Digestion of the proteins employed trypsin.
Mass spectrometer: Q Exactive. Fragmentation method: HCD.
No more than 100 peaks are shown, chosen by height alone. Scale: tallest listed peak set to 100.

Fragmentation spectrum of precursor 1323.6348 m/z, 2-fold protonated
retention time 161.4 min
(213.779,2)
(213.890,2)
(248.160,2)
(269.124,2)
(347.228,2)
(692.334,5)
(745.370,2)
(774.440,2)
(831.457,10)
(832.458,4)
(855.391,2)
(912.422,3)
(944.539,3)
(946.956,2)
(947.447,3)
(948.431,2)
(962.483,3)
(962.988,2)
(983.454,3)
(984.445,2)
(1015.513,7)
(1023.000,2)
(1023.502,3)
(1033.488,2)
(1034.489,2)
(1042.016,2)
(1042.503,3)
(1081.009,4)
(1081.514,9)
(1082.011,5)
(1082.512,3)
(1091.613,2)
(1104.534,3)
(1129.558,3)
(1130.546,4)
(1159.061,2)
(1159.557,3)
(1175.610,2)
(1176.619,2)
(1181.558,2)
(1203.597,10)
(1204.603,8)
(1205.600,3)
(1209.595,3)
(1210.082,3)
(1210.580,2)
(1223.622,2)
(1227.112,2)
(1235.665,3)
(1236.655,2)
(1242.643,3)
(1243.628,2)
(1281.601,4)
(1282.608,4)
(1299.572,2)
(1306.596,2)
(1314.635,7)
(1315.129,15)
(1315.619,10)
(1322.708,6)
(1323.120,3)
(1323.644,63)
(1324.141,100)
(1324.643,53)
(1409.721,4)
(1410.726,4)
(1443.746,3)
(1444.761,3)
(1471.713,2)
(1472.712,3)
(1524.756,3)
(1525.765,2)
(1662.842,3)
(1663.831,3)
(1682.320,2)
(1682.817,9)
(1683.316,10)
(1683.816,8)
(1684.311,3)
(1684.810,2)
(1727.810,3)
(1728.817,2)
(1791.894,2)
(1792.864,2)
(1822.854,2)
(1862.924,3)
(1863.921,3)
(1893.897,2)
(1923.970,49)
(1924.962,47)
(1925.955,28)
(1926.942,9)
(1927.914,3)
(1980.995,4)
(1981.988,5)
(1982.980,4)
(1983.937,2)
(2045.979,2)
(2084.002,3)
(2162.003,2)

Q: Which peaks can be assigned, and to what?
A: y2 (248.160); y7 (745.370); b8 (855.391); b9 (984.445); y9 (1015.513); y19-NH3^2 (1033.488); y19^2 (1042.016); y10 (1129.558); y21^2 (1159.061); y21^2 13C (1159.557); y22^2 (1209.595); y11 (1242.643); parent-H2O^2 (1314.635); parent-NH3^2 (1315.129); parent^2 (1323.644); parent^2 13C (1324.141); parent^2 13C2 (1324.643); y15 (1662.842); y15 13C (1663.831); b16-H2O (1727.810); b16-H2O 13C (1728.817); y16 (1791.894); y17 (1862.924); y17 13C (1863.921)

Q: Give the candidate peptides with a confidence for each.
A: EVTSFGYAESSFVLNNRPEAAETK, 0.99

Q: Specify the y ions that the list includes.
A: y2, y7, y9, y10, y11, y15, y16, y17, y19, y21 and y22.